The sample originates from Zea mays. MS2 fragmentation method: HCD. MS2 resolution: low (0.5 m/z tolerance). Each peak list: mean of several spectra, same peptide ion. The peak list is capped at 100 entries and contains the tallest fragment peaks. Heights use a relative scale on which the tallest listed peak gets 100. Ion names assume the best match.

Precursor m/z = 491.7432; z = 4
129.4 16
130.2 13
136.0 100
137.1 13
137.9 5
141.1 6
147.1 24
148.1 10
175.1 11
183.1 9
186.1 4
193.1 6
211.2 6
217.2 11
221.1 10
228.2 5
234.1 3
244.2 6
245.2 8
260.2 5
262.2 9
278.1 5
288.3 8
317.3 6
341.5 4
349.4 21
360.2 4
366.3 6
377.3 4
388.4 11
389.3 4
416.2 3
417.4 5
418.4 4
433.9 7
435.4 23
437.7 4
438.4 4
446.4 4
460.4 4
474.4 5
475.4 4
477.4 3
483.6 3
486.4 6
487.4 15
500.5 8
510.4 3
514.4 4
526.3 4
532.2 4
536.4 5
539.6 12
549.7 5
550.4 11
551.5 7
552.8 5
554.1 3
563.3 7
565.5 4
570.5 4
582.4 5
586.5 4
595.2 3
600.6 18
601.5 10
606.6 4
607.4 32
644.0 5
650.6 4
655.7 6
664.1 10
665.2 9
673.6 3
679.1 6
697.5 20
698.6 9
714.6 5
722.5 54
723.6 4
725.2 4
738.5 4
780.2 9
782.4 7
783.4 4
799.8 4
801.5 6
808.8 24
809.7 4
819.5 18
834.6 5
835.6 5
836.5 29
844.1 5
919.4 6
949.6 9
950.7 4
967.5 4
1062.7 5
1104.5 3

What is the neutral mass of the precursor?
Take the m/z, subtract 1.00728, multiply what remains by 4, and you get 1962.944 Da.

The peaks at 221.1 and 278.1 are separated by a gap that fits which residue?
Spacing 57.0 -> glycine (G), residue mass 57.0.

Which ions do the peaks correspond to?
147.1 = y1 +K, 388.4 = y4 +AGL, 487.4 = y5 +V, 697.5 = y7 +PL, 834.6 = y8 +H, 949.6 = y9 +D, 1062.7 = y10 +L, 722.5 = y13(2+) +DEH, 808.8 = y15(2+) +GD, 539.6 = y15(3+), 221.1 = b2 +YG, 278.1 = b3 +G, 175.1 = b4(2+) +A, 130.2 = y1-17, 193.1 = a2, 600.6 = y11(2+) or y6, 780.2 = y14(2+) or b15-18(2+), 136.0 = immonium Y, 389.3 = y4 M+1, 698.6 = y7 M+1, 950.7 = y9 M+1

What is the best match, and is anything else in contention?
- YGGAGDDEHLDHPLVAGLK	0.99

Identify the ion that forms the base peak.
The signal at m/z 136.0 is annotated immonium Y: the immonium ion of tyrosine.

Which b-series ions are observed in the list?
b2, b3 and b4.

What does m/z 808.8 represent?
m/z 808.8 is identified as y15(2+), representing the last 15 residues (GDDEHLDHPLVAGLK), charge 2+.

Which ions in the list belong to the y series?
y1, y4, y5, y7, y8, y9, y10, y13 and y15.